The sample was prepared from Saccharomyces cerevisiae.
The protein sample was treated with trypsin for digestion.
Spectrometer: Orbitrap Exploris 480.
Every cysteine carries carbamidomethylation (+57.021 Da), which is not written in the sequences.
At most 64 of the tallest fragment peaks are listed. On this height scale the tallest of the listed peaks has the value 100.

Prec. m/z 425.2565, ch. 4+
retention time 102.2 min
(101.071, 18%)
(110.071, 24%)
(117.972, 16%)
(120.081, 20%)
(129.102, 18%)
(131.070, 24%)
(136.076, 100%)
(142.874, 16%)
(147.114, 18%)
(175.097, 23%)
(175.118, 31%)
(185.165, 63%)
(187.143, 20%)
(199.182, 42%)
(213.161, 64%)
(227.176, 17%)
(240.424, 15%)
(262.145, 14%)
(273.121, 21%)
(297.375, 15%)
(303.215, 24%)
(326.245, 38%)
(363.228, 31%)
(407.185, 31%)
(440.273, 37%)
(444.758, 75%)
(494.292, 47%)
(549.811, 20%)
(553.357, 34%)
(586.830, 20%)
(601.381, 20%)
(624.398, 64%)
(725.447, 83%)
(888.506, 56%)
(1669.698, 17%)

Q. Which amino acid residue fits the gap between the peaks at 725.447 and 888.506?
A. The match is tyrosine (Y): gap 163.059, residue mass 163.063.

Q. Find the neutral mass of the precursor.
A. A neutral mass of 1696.997 Da follows from (m/z − 1.00728) × 4.

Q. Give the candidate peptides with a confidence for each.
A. LVLLSGQVYTALHKR [99%]

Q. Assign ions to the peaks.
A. 175.118 = y1 | 303.215 = y2 | 440.273 = y3 | 553.357 = y4 | 624.398 = y5 | 725.447 = y6 | 363.228 = y6++ | 888.506 = y7 | 444.758 = y7++ | 494.292 = y8++ | 586.830 = y10++ | 213.161 = b2 | 326.245 = b3 | 549.811 = y9-NH3++ | 185.165 = a2 | 199.182 = int LL-CO | 227.176 = int LL | 273.121 = int SGQ | 101.071 = immonium Q | 110.071 = immonium H | 136.076 = immonium Y

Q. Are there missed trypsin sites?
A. The missed-cleavage count is 1, with no cut after K14.

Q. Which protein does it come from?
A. 2-oxoglutarate dehydrogenase, mitochondrial (KGD1, P20967), residues 893 to 907.